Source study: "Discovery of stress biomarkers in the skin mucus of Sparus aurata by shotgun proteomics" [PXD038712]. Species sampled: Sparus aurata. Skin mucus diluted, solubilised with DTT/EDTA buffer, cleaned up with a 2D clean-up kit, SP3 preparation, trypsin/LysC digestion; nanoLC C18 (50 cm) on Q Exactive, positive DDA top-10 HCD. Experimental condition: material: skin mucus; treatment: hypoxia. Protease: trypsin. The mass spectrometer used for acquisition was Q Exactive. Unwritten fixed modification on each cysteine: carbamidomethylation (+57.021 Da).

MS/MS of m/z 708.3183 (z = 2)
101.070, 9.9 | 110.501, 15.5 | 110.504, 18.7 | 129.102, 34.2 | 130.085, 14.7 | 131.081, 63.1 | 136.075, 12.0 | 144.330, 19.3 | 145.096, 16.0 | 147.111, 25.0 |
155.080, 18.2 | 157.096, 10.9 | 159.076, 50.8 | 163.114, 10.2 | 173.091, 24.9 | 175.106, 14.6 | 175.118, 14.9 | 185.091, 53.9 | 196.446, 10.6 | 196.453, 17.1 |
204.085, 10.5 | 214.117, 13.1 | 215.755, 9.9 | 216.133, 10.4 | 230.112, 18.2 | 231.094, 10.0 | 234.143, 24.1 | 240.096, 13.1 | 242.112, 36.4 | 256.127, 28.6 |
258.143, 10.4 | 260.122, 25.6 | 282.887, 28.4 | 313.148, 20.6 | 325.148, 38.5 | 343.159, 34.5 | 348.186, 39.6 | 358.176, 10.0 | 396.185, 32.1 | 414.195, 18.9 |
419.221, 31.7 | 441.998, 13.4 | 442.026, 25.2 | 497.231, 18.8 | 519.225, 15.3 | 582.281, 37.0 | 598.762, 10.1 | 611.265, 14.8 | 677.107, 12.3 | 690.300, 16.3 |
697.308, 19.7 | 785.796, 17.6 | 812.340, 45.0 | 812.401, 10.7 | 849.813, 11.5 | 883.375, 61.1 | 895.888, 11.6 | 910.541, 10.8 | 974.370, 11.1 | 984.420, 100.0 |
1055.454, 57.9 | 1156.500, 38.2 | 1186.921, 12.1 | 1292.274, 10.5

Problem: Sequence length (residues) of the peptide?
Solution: 14 residues in total.

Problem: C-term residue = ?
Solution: That is lysine (K).

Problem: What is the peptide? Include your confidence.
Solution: SATTATADDYANSK (0.99)

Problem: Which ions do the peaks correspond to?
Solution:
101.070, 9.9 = ? | 110.501, 15.5 = ? | 110.504, 18.7 = ? | 129.102, 34.2 = y1-18 | 130.085, 14.7 = y1-17 | 131.081, 63.1 = a2 | 136.075, 12.0 = Y immonium | 144.330, 19.3 = ? | 145.096, 16.0 = internal-AT-28 | 147.111, 25.0 = y1 |
155.080, 18.2 = internal-AT-18 | 157.096, 10.9 = ? | 159.076, 50.8 = b2 | 163.114, 10.2 = ? | 173.091, 24.9 = internal-AT | 175.106, 14.6 = ? | 175.118, 14.9 = ? | 185.091, 53.9 = ? | 196.446, 10.6 = ? | 196.453, 17.1 = ? |
204.085, 10.5 = ? | 214.117, 13.1 = ? | 215.755, 9.9 = ? | 216.133, 10.4 = y2-18 | 230.112, 18.2 = ? | 231.094, 10.0 = ? | 234.143, 24.1 = y2 | 240.096, 13.1 = ? | 242.112, 36.4 = b3-18 | 256.127, 28.6 = ? |
258.143, 10.4 = ? | 260.122, 25.6 = b3 | 282.887, 28.4 = ? | 313.148, 20.6 = ? | 325.148, 38.5 = ? | 343.159, 34.5 = b4-18 | 348.186, 39.6 = y3 | 358.176, 10.0 = ? | 396.185, 32.1 = ? | 414.195, 18.9 = b5-18 |
419.221, 31.7 = y4 | 441.998, 13.4 = ? | 442.026, 25.2 = ? | 497.231, 18.8 = ? | 519.225, 15.3 = y10-18^2 | 582.281, 37.0 = y5 | 598.762, 10.1 = ? | 611.265, 14.8 = ? | 677.107, 12.3 = ? | 690.300, 16.3 = ? |
697.308, 19.7 = y6 | 785.796, 17.6 = ? | 812.340, 45.0 = y7 | 812.401, 10.7 = ? | 849.813, 11.5 = ? | 883.375, 61.1 = y8 | 895.888, 11.6 = ? | 910.541, 10.8 = ? | 974.370, 11.1 = ? | 984.420, 100.0 = y9 |
1055.454, 57.9 = y10 | 1156.500, 38.2 = y11 | 1186.921, 12.1 = ? | 1292.274, 10.5 = ?

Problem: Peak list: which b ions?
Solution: b2 and b3.

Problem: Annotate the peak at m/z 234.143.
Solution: m/z: 234.143 | Ion: y2 | Description: the last 2 residues (SK), charge 1+